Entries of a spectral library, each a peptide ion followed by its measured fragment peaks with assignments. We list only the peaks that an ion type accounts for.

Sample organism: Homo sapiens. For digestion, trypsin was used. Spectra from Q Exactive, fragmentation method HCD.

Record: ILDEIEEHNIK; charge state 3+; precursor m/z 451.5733
BEGIN PEAKS
129.102 <52%> y1-H2O;
130.086 <25%> y1-NH3;
147.113 <35%> y1;
199.181 <100%> a2;
227.175 <22%> b2;
260.197 <20%> y2;
358.160 <43%> int LDE;
374.238 <25%> y3;
441.733 <18%> y7^2+;
497.254 <19%> y8-H2O^2+;
511.298 <45%> y4;
563.771 <19%> y9^2+;
564.274 <19%> y9^2+ 13C;
640.342 <44%> y5;
751.370 <18%> y6-H2O;
769.381 <78%> y6;
882.473 <31%> y7
END PEAKS
Confidence: 99%